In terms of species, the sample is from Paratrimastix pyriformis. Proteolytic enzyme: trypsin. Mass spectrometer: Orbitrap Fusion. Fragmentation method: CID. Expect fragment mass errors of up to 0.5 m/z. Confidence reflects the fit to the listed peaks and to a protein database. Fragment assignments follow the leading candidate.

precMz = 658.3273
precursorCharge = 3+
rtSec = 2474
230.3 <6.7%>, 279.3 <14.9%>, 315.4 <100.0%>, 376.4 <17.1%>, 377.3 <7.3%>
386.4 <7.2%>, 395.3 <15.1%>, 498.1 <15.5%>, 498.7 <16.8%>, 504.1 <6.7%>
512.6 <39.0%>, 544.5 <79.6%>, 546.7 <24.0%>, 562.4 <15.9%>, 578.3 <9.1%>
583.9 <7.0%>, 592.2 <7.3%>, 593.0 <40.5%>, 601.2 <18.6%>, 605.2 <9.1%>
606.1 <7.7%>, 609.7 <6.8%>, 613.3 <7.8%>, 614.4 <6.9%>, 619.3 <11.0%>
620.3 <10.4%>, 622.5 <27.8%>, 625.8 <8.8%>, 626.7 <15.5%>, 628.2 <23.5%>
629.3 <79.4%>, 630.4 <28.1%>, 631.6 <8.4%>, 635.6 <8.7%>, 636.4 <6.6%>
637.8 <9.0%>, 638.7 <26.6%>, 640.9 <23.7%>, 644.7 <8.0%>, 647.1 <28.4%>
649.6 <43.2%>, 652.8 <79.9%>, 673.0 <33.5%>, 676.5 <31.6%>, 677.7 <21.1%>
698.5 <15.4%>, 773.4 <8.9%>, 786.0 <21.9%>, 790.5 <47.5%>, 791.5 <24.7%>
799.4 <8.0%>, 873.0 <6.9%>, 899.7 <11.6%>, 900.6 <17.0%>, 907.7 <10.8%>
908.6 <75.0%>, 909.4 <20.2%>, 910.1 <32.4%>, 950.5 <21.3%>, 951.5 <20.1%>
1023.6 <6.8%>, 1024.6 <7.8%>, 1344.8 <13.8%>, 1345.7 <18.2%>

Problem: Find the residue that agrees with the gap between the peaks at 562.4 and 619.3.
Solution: Delta = 56.9; match: glycine (G) (residue mass 57.0).

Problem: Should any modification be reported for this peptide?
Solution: Yes, this peptide carries a TMT 6/10/11-plex tag on the N-terminus, carbamidomethylation on C4, carbamidomethylation on C7 and a TMT 6/10/11-plex tag on K12.

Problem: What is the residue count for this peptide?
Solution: It contains 12 residues.

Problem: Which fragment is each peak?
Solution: 376.4 [y1 +K[+229.1629]] | 562.4 [y2 +W] | 619.3 [y3 +G] | 676.5 [y4 +G] | 790.5 [y5 +N] | 950.5 [y6 +C[+57.0215]] | 544.5 [y7^2+ +H] | 593.0 [y8^2+ +P] | 1344.8 [y9 +C[+57.0215]] | 673.0 [y9^2+] | 386.4 [b1 +[+229.1629]-R] | 629.3 [b3 +QD] | 315.4 [b3^2+] | 1023.6 [b6 +C[+57.0215]PH] | 512.6 [b6^2+] | 592.2 [b7^2+ +C[+57.0215]] | 649.6 [b8^2+ +N] | 799.4 [b11^2+ +GGW] | 773.4 [y5-17] | 395.3 [b4^2+ or b7^3+] | 630.4 [b3 isotope] | 791.5 [y5 isotope]

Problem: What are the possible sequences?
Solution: [+229.1629]-RQDC[+57.0215]PHC[+57.0215]NGGWK[+229.1629], 0.99

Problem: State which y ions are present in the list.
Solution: y1, y2, y3, y4, y5, y6, y7, y8 and y9.

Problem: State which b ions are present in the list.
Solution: b1, b3, b6, b7, b8 and b11.